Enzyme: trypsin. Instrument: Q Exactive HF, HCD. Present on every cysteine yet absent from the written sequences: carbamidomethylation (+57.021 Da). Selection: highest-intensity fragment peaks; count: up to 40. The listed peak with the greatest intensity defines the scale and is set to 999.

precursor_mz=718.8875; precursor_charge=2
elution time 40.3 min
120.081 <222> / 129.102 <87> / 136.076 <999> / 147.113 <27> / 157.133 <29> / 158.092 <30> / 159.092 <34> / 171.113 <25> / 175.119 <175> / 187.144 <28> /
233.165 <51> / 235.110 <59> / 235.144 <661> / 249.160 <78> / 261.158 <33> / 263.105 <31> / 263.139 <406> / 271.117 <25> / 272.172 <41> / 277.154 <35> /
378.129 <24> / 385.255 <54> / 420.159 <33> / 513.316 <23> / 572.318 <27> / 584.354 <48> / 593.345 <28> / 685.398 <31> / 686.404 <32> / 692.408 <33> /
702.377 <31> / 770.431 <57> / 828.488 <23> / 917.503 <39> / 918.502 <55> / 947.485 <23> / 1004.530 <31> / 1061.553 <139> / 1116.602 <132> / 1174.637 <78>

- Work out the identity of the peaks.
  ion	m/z
y1	175.119
y3	385.255
y4	513.316
y5	584.354
y6	770.431
y7	917.503
y8	1004.530
y9	1061.553
y10	1174.637
b2	263.139
y1-NH3	158.092
a2	235.144
internal IG	171.113
internal SF	235.110
internal YI-CO	249.160
internal YI	277.154
imm. F	120.081
imm. Y	136.076
imm. W	159.092

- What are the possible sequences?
  VYIGSFWAQPLR 99%

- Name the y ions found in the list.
  y1, y3, y4, y5, y6, y7, y8, y9 and y10.

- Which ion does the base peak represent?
  Ion imm. Y is the peak at m/z 136.076: the immonium ion of tyrosine.

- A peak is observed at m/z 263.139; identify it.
  m/z 263.139, ion b2, the first 2 residues (VY), charge 1+.